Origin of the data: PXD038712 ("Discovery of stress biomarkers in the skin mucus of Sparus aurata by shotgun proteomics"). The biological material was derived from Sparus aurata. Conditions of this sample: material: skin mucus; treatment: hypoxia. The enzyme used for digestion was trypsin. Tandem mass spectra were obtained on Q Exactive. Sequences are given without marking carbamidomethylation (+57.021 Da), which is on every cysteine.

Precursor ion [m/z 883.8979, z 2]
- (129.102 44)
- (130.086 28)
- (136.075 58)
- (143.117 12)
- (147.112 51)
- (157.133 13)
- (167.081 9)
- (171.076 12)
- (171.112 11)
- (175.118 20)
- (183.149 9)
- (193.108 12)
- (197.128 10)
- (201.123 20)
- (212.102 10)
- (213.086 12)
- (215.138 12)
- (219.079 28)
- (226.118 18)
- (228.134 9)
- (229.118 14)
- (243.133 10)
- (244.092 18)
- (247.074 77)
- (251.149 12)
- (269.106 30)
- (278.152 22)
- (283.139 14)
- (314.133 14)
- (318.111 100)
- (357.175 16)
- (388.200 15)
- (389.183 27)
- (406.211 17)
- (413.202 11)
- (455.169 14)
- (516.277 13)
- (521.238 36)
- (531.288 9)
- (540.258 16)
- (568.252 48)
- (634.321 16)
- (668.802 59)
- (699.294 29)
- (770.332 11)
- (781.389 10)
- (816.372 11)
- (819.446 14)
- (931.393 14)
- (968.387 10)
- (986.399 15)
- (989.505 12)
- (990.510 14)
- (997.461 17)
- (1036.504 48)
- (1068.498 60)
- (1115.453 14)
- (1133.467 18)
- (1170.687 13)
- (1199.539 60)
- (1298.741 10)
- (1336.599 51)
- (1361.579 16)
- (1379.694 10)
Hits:
1) DMAIHMADTFIDQMK [very strong, 99%]
Modified residues: none; Intensity explained: 70%; Bonds covered: 12 of 14; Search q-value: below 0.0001; Order not fixed by the main ion series: D1-M2, D8-T9
Peaks accounted for: {"129.10": "y1-18", "130.09": "y1-17", "147.11": "y1", "201.12": "internal ID-28", "219.08": "a2", "229.12": "internal ID", "244.09": "internal DQ", "247.07": "b2", "251.15": "internal IH", "269.11": "internal HM", "278.15": "y2", "318.11": "b3", "357.18": "internal IDQ", "388.20": "y3-18", "389.18": "y3-17", "406.21": "y3", "455.17": "internal HMAD", "521.24": "y4", "540.26": "a5", "568.25": "b5", "634.32": "y5", "668.80": "y11(2+)", "699.29": "b6", "770.33": "b7", "781.39": "y6", "968.39": "b9-18", "986.40": "b9", "997.46": "y8", "1068.50": "y9", "1115.45": "b10-18", "1133.47": "b10", "1199.54": "y10", "1336.60": "y11", "1361.58": "b12"}